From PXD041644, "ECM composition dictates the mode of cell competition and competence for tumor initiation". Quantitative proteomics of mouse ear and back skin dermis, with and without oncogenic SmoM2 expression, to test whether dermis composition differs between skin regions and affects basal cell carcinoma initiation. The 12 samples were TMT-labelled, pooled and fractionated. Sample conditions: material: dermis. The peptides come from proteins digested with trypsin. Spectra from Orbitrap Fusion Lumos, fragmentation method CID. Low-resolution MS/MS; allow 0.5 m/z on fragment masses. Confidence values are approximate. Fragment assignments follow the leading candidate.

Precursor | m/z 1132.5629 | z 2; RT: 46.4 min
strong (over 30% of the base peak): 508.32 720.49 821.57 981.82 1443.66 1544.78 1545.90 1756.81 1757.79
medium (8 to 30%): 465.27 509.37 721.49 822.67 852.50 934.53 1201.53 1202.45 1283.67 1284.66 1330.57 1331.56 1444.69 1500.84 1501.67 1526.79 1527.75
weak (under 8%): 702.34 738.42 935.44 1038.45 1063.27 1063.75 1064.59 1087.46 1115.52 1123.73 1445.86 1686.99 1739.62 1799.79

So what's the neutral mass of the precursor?
Evaluating 2 × (m/z − 1.00728) gives 2263.111 Da.

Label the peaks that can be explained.
508.32 y2, 720.49 y4, 821.57 y5, 934.53 y6, 1063.75 y7, 1283.67 y9, 1526.79 y11, 1686.99 y12, 1799.79 y13, 465.27 b1, 738.42 b3, 852.50 b4, 1038.45 b6, 1201.53 b7, 1330.57 b8, 1443.66 b9, 1544.78 b10, 1756.81 b12, 702.34 y4-H2O, 1527.75 b10-NH3, 1123.73 precursor-H2O 2+, 509.37 y2 13C, 721.49 y4 13C, 822.67 y5 13C, 935.44 y6 13C, 1202.45 b7 13C, 1284.66 y9 13C, 1331.56 b8 13C, 1444.69 b9 13C, 1545.90 b10 13C, 1757.79 b12 13C

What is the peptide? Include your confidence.
[+304.2071]-C[+57.0215]LC[+57.0215]NEGYELTPDGK[+304.2071]
Reliability: 99%
Runners-up: none in contention

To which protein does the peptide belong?
Fibrillin-2 (Fbn2, Q61555), residues 1992 to 2005.